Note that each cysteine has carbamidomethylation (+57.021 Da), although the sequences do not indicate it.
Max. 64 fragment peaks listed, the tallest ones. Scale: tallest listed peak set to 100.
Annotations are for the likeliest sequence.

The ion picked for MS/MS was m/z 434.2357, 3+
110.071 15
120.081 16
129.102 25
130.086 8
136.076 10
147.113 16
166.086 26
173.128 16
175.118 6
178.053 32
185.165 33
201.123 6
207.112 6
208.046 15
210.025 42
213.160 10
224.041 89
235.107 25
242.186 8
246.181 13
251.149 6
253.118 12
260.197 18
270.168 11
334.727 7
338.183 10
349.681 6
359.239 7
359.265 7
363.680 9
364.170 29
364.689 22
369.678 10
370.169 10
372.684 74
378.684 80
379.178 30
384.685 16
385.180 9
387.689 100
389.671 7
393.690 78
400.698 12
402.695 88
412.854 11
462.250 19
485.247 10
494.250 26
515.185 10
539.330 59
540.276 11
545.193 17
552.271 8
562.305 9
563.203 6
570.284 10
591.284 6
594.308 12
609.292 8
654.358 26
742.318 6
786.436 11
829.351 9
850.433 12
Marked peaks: 147.11 = y1 | 246.18 = y2 | 359.27 = y3 | 850.43 = y8 | 494.25 = y9++ | 594.31 = y11++ | 201.12 = b2 | 129.10 = y1-H2O | 130.09 = y1-NH3 | 786.44 = y8-CH4SO | 462.25 = y9-CH4SO++ | 485.25 = y9-H2O++ | 562.31 = y11-CH4SO++ | 173.13 = a2 | 110.07 = imm. H
Match: LSIHSDM[Oxidation]AAIVK [very likely]
Mods: oxidation on M7
Theoretical neutral mass: 1299.6857 Da
Mass error: -0.3 ppm
Share of listed intensity explained: 15%
Bond coverage: 7 of 11
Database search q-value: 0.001
Observed mass: 1299.685 Da
Stretches of unproven order: S5-A9

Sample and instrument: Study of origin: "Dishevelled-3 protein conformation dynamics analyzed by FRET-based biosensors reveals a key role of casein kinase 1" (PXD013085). Species sampled: Homo sapiens. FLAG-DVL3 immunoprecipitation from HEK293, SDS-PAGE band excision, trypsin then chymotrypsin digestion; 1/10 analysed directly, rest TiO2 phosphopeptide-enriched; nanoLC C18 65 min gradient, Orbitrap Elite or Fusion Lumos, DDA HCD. The digestion used trypsin. Fragmentation: HCD.